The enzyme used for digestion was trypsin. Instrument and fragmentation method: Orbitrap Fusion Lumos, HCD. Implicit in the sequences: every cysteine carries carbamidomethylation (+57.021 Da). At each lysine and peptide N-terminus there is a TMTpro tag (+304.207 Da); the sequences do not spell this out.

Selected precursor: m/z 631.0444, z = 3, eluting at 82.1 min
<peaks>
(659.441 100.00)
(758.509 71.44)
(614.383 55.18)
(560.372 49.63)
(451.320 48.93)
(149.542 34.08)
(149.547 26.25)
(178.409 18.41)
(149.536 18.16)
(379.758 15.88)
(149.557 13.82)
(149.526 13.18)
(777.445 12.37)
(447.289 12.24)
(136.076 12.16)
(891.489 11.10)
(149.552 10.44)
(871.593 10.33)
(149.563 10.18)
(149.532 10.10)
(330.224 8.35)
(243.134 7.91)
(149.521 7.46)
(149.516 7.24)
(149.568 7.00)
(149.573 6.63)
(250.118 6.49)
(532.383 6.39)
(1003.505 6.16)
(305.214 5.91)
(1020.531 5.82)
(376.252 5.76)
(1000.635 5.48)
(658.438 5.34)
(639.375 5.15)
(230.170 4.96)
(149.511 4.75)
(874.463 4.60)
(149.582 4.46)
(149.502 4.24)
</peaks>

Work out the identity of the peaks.
451.320	y1 +K
614.383	y2 +Y
777.445	y3 +Y
891.489	y4 +N
1020.531	y5 +E
376.252	b1 +A
447.289	b2 +A
560.372	b3 +L
659.441	b4 +V
758.509	b5 +V
871.593	b6 +L
1000.635	b7 +E
874.463	y4-NH3
1003.505	y5-NH3
243.134	int LE
136.076	Imm-Y
305.214	cleaved tag

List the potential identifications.
AALVVLENYYK
Estimated confidence: 99%
Competing matches: none in contention

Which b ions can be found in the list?
b1, b2, b3, b4, b5, b6 and b7.

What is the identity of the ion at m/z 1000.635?
m/z 1000.635 is labelled b7, which refers to the first 7 residues (AALVVLE), charge 1+.

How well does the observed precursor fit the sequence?
+0.1 ppm, based on a calculated m/z of 631.0443.

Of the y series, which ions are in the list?
y1, y2, y3, y4 and y5.